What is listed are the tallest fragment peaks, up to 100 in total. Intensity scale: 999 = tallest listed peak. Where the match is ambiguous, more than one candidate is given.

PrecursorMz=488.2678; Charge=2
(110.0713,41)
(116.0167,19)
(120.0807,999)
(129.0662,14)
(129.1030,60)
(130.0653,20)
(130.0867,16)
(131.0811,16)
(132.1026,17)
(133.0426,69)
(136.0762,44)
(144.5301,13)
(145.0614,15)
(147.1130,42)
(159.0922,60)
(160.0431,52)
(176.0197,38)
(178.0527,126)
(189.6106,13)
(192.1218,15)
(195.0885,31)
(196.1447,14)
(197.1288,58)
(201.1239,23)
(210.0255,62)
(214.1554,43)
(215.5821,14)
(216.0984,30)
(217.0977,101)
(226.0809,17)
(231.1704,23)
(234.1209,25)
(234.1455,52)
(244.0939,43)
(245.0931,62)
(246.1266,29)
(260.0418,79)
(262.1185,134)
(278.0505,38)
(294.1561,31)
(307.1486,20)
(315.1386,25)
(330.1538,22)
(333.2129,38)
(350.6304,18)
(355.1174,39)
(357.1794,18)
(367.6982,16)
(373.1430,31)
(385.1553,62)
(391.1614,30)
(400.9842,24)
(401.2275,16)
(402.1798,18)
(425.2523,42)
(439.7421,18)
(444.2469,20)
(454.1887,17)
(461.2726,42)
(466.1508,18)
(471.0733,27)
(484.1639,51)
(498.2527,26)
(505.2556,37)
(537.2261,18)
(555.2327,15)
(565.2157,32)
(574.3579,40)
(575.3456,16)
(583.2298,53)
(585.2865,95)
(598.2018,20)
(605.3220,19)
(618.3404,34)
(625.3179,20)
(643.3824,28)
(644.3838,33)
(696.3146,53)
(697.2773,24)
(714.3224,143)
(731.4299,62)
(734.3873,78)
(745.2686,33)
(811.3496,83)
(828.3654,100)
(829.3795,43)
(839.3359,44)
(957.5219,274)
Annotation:
m/z 147.11: y1 +K
m/z 234.15: y2 +S
m/z 333.21: y3 +V
m/z 461.27: y4 +Q
m/z 574.36: y5 +I
m/z 734.39: y6 +C[Carbamidomethyl]
m/z 367.70: y6^2
m/z 402.18: b3 +QIC[Carbamidomethyl]
m/z 129.10: y1-18
m/z 130.09: y1-17
m/z 444.25: y4-17
m/z 385.16: b3-17
m/z 625.32: b5-18
m/z 214.16: a2
m/z 133.04: Imm-C(cam)
Assignment: QIC[Carbamidomethyl]IQVSK - highly likely
Mods: carbamidomethylation on C3 | Calculated monoisotopic mass: 974.5219 Da | Error: -0.9 ppm | Matched intensity: 13% | Source protein: Probable ATP-dependent RNA helicase DDX6 (DDX6, P26196) | Location: 182-189 | Residues whose order the peaks leave open: Q1-I2

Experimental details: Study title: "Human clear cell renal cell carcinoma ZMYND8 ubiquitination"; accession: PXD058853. The sample analysed here came from Homo sapiens. Sample details: strain: HEK293T; material: cell lysate immunoprecipitate; genotype: overexpression of tagged ZMYND8, ubiquitin and SPOP. Protease used: trypsin. These spectra were measured on LTQ Orbitrap Elite. The peak lists were processed by MaxQuant, which moves fragments of known charge to their 1+ m/z.